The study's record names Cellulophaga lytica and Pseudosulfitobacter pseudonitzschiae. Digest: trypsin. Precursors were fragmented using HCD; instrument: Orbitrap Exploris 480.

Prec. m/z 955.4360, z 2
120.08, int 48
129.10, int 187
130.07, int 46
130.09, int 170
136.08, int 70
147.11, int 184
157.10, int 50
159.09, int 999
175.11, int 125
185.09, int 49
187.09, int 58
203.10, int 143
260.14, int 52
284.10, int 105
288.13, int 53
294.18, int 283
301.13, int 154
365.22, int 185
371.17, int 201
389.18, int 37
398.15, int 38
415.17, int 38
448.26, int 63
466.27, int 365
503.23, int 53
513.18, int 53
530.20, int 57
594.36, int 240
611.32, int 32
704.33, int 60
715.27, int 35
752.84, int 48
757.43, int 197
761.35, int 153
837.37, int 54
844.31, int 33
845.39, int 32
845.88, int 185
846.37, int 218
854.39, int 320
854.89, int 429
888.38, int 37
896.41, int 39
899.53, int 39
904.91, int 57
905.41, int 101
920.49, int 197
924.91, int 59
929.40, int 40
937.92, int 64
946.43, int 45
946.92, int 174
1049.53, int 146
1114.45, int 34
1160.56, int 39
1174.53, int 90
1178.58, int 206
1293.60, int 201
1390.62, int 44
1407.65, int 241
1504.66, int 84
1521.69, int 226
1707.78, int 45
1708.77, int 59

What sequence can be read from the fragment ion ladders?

The precursor m/z of 955.4360 at charge 2+ translates to a neutral mass of 1908.857 Da.

From a start of water plus a proton (19.018), the y ions read from the C-terminal end:
y1 147.11: +128.09 = K
y2 294.18: +147.07 = F
y3 365.22: +71.04 = A
y4 466.27: +101.05 = T
y5 594.36: +128.09 = K
y6 757.43: +163.07 = Y
y7 920.49: +163.06 = Y
y8 1049.53: +129.04 = E
y9 1178.58: +129.05 = E
y10 1293.60: +115.02 = D
y11 1407.65: +114.05 = N
y12 1521.69: +114.04 = N
Intact peptide (MH+) less the final y ion: 388.17 = an unread stretch

b series, N-terminal end first, starting from the mass of a proton (1.007):
b2 203.10: +202.09 = possibly A + M, or C + V, or T + T
b3 389.18: +186.08 = W
b4 503.23: +114.05 = N

Partial sequence: <202.09>WNNDEEYYKTAFK.

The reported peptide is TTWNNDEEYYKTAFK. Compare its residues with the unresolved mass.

TT accounts for the 202.09 gap (calc. 202.095).
Its calculated mass is 1908.853 Da, and the precursor gives 1908.857.

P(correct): 0.99
Fragment annotation: 120.08 = imm F; 129.10 = y1-18; 130.09 = y1-17; 136.08 = imm Y; 147.11 = y1; 159.09 = imm W; 175.11 = a2; 185.09 = b2-18; 203.10 = b2; 260.14 = int TW-28; 288.13 = int TW; 294.18 = y2; 301.13 = int WN; 365.22 = y3; 371.17 = b3-18; 389.18 = b3; 415.17 = int WNN; 448.26 = y4-18; 466.27 = y4; 503.23 = b4; 530.20 = int WNND; 594.36 = y5; 704.33 = y11^2+; 715.27 = b6-17; 752.84 = y12-17^2+; 757.43 = y6; 761.35 = y12^2+; 844.31 = b7-17; 845.39 = y13-18^2+; 845.88 = y13-17^2+; 846.37 = y13-17^2+ iso1; 854.39 = y13^2+; 854.89 = y13^2+ iso1; 904.91 = y14^2+; 905.41 = y14^2+ iso1; 920.49 = y7; 946.43 = p-18^2+; 946.92 = p-17^2+; 1049.53 = y8; 1160.56 = y9-18; 1178.58 = y9; 1293.60 = y10; 1390.62 = y11-17; 1407.65 = y11; 1504.66 = y12-17; 1521.69 = y12